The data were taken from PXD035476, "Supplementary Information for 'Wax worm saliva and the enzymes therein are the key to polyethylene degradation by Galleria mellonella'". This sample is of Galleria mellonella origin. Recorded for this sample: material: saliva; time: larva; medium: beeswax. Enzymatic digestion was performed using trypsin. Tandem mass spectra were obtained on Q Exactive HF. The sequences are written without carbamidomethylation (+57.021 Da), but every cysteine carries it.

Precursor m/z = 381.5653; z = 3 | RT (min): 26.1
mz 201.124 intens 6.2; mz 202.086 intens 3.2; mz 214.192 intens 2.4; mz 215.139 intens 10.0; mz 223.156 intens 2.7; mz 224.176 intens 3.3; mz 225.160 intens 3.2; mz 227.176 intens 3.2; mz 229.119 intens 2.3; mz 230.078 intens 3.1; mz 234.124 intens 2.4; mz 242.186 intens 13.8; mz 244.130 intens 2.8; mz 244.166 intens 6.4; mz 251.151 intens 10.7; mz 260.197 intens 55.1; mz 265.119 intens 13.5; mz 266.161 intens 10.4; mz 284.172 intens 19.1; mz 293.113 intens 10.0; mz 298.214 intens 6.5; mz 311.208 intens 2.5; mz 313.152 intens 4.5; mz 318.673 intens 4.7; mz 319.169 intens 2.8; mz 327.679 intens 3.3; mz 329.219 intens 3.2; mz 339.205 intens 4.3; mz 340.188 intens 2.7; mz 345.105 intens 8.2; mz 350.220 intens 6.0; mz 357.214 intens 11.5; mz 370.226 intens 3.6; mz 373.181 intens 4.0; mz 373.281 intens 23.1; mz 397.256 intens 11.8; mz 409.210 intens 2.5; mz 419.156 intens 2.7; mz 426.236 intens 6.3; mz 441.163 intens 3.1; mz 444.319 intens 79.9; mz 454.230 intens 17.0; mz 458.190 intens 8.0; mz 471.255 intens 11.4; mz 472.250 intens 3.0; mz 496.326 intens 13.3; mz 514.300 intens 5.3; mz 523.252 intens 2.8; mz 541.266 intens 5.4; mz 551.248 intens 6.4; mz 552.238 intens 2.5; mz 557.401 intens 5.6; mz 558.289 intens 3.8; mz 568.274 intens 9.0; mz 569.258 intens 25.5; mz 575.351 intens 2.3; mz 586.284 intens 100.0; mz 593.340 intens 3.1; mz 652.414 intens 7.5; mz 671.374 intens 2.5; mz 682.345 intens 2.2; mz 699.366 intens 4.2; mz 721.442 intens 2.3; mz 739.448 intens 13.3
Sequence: KLDNDIALLK
Probability correct: 99%
Mods: none; Molecular formula: C51H91N13O16; Monoisotopic mass: 1141.6707 Da; Precursor error: +3.0 ppm; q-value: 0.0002
Ion assignments:
201.124  int. LD-CO
214.192  a2
224.176  b2-H2O
225.160  b2-NH3
227.176  int. LL
229.119  int. LD
230.078  int. DN
242.186  b2
260.197  y2
298.214  int. IAL
329.219  a3
339.205  b3-H2O
340.188  b3-NH3
345.105  int. DND
357.214  b3
373.281  y3
444.319  y4
454.230  b4-NH3
458.190  int. LDND
471.255  b4
557.401  y5
558.289  a5
568.274  b5-H2O
569.258  b5-NH3
586.284  b5
671.374  a6
682.345  b6-NH3
699.366  b6
Another precursor seems to contribute: YELSGVVLHK (3+), giving y2 284.172, b2 293.113, y3 397.256, y4 496.326, y6 652.414, y7 739.448